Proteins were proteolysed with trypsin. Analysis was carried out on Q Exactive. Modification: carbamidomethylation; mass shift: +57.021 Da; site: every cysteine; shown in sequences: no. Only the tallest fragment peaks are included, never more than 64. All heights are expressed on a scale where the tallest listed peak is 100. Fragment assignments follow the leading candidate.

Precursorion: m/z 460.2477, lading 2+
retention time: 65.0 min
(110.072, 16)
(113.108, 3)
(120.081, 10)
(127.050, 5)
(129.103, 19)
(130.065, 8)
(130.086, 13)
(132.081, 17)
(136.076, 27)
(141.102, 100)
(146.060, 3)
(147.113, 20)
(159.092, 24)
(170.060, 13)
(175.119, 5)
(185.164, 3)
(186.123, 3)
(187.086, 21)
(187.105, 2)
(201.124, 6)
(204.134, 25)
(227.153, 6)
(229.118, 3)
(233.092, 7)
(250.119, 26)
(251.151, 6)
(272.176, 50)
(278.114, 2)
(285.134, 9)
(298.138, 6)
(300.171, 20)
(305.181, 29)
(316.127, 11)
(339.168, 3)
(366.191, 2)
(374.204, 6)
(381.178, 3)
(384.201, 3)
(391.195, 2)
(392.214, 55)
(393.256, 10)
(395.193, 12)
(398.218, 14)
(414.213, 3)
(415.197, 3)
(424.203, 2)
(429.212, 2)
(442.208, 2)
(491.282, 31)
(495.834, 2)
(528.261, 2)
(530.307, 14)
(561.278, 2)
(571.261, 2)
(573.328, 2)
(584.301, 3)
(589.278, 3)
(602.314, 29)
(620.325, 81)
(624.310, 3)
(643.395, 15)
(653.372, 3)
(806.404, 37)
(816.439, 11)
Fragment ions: -
Putative IDs: no confident match